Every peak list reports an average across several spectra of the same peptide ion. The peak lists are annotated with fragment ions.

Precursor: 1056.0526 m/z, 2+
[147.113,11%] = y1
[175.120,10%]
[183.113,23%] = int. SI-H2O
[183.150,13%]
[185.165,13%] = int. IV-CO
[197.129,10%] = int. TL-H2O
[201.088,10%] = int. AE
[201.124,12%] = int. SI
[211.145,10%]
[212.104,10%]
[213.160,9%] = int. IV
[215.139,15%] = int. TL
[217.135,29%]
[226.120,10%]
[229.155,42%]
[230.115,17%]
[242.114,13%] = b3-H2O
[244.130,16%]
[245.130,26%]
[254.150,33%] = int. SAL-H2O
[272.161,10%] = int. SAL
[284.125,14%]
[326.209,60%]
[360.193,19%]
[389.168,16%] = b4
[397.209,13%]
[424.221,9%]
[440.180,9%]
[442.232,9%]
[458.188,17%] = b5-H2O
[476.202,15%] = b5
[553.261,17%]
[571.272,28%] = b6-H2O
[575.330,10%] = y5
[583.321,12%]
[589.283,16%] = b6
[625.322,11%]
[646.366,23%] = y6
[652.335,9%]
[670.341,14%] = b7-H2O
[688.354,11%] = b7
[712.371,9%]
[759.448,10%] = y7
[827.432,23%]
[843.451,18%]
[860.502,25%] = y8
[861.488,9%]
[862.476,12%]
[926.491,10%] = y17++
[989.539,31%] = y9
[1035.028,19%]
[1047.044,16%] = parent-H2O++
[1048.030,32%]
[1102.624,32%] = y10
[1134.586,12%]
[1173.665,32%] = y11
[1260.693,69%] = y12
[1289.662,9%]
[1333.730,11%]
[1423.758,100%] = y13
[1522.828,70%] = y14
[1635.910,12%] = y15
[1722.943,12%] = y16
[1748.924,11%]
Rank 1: STAESIVYSALETLAQRSGK
Certainty: 0.99
PTMs: none
Elemental formula: C90H151N25O33
Calculated monoisotopic mass: 2110.0906 Da
Intensity explained: 58%
Bond coverage: 14 of 19
Protein's organism: Escherichia coli

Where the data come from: Sample origin: Escherichia coli. The experiment used HCD for fragmentation.